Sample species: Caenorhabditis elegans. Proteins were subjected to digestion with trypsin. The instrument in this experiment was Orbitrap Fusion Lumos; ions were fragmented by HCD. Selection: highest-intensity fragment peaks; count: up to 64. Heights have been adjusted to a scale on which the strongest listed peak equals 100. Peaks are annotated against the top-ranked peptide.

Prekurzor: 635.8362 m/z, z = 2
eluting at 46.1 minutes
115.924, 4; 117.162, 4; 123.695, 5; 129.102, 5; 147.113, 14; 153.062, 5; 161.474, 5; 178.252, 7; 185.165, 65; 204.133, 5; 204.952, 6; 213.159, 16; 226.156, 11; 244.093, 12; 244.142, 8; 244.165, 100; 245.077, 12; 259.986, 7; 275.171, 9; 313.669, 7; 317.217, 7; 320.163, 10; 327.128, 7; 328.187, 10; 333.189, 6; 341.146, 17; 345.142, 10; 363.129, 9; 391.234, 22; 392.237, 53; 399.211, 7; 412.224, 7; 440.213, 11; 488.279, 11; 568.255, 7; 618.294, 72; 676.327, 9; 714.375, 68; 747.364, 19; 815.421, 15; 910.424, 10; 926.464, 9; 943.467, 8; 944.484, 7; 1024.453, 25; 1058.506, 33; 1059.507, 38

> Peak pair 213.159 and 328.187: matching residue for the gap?
A difference of 115.028 is observed; it matches aspartate (D), residue mass 115.027.

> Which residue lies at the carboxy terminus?
That is lysine (K).

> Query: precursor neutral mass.
A neutral mass of 1269.658 Da follows from (m/z − 1.00728) × 2.

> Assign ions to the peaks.
147.113 (y1 +K) | 275.171 (y2 +Q) | 488.279 (y4 +NV) | 714.375 (y6 +PE) | 815.421 (y7 +T) | 943.467 (y8 +Q) | 1058.506 (y9 +D) | 213.159 (b2 +LV) | 328.187 (b3 +D) | 129.102 (y1-H2O) | 399.211 (y7-H2O++) | 926.464 (y8-NH3) | 185.165 (a2) | 341.146 (internal PEN) | 440.213 (internal PENV) | 1059.507 (y9 13C)

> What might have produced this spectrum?
#1 LVDQTPENVQK | near certain, 99%

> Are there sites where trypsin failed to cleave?
The peptide contains none.

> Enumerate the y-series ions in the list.
y1, y2, y4, y6, y7, y8 and y9.

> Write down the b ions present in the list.
b2 and b3.

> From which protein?
Tripeptidyl-peptidase 2 (tpp-2, Q09541), residues 1129 to 1139.